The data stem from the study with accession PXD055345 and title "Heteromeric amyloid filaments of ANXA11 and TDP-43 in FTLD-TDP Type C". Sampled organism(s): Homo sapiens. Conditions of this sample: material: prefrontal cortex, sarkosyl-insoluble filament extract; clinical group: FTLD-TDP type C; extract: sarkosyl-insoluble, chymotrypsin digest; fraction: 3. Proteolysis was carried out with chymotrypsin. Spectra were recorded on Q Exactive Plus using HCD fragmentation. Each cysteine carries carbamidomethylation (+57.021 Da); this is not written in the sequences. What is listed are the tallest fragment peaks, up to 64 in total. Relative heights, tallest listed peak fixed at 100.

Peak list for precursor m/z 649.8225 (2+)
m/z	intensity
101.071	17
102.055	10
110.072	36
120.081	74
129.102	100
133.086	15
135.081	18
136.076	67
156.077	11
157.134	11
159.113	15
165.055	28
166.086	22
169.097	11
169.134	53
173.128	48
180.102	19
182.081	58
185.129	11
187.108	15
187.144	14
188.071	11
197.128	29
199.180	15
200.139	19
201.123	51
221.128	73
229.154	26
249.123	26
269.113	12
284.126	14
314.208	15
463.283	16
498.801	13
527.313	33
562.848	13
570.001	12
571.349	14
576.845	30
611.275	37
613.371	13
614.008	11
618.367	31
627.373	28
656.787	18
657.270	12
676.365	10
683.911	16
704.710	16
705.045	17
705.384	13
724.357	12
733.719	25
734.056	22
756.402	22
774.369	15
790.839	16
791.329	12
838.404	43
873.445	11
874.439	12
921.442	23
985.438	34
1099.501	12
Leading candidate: SLIM(+15.99)NLSRDAY (very high)
Formula: C55H91N15O19S; Share of listed intensity explained: 25%; Backbone bonds with an ion: 6 of 10; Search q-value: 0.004; Protein match: Peroxisomal membrane protein 11B (PEX11B, O96011)
What each peak is: immonium Y 136.076, a2 173.128, y1 182.081, b2 201.123, b3 314.208, y5 611.275, y6 724.357, y7 838.404, y8-CH4SO 921.442, y8 985.438